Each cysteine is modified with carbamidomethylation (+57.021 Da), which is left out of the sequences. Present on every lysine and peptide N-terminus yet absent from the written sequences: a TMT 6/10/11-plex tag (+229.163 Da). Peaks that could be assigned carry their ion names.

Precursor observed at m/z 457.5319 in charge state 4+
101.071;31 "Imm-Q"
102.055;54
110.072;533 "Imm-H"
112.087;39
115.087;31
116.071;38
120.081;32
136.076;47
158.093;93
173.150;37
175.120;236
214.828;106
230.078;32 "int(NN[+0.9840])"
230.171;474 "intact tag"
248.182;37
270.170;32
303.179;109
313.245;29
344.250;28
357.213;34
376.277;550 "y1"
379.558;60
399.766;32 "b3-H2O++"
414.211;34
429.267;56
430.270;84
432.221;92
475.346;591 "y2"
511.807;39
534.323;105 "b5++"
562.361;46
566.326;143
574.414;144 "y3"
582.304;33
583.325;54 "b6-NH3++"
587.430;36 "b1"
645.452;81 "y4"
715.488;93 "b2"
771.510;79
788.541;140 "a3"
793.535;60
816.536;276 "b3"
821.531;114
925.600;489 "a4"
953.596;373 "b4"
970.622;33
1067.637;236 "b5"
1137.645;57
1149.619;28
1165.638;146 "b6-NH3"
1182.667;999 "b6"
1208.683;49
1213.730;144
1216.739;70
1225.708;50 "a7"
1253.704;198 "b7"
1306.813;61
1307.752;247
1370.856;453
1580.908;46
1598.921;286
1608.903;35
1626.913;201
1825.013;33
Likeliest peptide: KQTHNN[+0.9840]AVVK
Confidence in the match: 0.99
PTMs: deamidation on N6 | Chemical formula: C72[13C]12H142N19[15N]3O22 | Calculated monoisotopic mass: 1826.0983 Da | Precursor error: +0.1 ppm | Bonds covered: 9 of 9 | Observed mass: 1826.098 Da

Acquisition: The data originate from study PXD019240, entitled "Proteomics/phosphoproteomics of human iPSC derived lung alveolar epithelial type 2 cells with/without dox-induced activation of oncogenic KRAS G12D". The sample originates from Homo sapiens. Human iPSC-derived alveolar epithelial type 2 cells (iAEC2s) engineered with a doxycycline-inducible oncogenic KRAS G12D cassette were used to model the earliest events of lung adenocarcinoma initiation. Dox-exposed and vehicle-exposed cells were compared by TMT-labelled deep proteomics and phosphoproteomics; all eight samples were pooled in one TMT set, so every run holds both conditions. Sample conditions: strain: iPSC line with NKX2-1 GFP and SFTPC tdTomato reporters; material: iPSC-derived alveolar epithelial type 2 cells; genotype: doxycycline-inducible KRAS G12D in AAVS1; extract: whole proteome; tmt mix: doxycycline vs vehicle. Digest: trypsin. Analysis was carried out on Q Exactive HF-X. Processing: isotope clusters collapsed and converted to charge 1; other peaks left as measured.